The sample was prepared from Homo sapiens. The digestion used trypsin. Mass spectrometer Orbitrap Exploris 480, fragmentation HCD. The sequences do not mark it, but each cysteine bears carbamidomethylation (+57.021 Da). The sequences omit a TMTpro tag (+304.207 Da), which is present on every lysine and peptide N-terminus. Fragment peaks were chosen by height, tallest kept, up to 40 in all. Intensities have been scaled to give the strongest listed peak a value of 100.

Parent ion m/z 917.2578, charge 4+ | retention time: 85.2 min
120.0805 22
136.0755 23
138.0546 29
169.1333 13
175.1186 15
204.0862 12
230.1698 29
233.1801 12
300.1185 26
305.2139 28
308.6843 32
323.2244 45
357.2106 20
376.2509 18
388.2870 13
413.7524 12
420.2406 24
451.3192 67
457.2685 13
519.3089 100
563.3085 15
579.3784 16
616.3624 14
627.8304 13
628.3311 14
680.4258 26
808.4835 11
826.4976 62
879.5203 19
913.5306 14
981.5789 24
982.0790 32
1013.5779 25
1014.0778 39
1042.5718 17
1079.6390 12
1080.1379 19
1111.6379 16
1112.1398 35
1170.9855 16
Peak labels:
ion	m/z
intact tag	305.2139
b1	420.2406
y1	451.3192
b2	519.3089
y2	579.3784
b3	616.3624
y3	680.4258
y4	808.4835
b5	826.4976
y5	879.5203
b6	913.5306
y12-64(2+)	981.5789
y12-64(2+) iso1	982.0790
y12(2+)	1013.5779
y12(2+) iso1	1014.0778
b7	1042.5718
y14-64(2+)	1079.6390
y14-64(2+) iso1	1080.1379
y14(2+)	1111.6379
y14(2+) iso1	1112.1398
Top hit: DVPPLSETEATPVPIKDM[Oxidation]EIAQTQK - 99%
Modified residues: oxidation on M18
Explained intensity: 60%
Cleavages seen: 13 of 24
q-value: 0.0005
Protein match: Microtubule-associated protein 4 (MAP4, P27816)
Organism: Homo sapiens